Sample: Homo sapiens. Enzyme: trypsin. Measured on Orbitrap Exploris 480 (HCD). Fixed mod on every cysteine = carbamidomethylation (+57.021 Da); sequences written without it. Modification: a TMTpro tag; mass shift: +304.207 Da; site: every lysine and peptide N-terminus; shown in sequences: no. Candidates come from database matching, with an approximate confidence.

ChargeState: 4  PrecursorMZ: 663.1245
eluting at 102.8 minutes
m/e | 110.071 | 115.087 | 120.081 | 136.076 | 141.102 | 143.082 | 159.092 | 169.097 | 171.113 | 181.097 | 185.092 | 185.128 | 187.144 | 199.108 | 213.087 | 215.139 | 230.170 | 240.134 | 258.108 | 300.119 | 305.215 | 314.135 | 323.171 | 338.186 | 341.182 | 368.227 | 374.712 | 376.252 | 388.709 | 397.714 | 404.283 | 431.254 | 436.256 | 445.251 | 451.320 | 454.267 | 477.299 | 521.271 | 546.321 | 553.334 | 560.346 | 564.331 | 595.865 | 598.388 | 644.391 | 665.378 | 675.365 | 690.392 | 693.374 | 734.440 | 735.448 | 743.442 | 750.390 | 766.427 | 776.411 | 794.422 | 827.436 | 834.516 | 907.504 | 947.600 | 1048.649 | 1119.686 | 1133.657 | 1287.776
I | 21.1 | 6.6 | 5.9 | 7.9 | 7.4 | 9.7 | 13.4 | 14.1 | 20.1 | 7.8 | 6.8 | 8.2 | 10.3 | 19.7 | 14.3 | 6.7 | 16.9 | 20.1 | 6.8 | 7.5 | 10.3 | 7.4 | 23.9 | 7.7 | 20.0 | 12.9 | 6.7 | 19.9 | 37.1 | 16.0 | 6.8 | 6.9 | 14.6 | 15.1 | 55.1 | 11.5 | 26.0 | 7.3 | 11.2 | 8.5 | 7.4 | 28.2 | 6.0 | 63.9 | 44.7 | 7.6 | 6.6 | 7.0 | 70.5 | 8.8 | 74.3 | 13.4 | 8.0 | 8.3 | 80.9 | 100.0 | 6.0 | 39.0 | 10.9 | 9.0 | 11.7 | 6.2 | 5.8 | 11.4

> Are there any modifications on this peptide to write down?
Negative.

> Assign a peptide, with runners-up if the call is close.
ATSETLAADPTPAATIVHFK
Estimated confidence: secure
Not ruled out: none close

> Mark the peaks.
794.422 = b5; 776.411 = b5-H2O; 735.448 = y3; 693.374 = b4; 598.388 = y2; 451.320 = y1; 644.391 = y9++; 834.516 = y4; 564.331 = b3; 477.299 = b2; 110.071 = imm. H; 240.134 = internal PAA; 171.113 = internal PT-CO; 341.182 = internal TPAA; 376.252 = b1; 199.108 = internal PT; 213.087 = internal DP; 169.097 = internal PA; 743.442 = y11++; 368.227 = y3++; 1048.649 = y6; 454.267 = internal PAATI; 1287.776 = y9; 546.321 = b3-H2O; 907.504 = b6; 187.144 = internal TL-CO; 305.215 = tag ion; 143.082 = internal AA; 947.600 = y5; 734.440 = y11-H2O++; 553.334 = internal PAATIV; 766.427 = a5; 185.128 = internal LA; 181.097 = internal PT-H2O; 665.378 = a4; 141.102 = internal PA-CO; 314.135 = internal DPT; 560.346 = y7++; 258.108 = internal AAD; 185.092 = internal DP-CO; 215.139 = internal TL; 115.087 = internal AA-CO; 675.365 = b4-H2O; 1119.686 = y7; 595.865 = y8++; 120.081 = imm. F

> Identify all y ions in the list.
y1, y2, y3, y4, y5, y6, y7, y8, y9 and y11.

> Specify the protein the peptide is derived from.
Tensin-1 (TNS1, Q9HBL0), residues 1725 to 1744.

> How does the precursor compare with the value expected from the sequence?
theoretical_mz=663.1240; error=+0.7 ppm.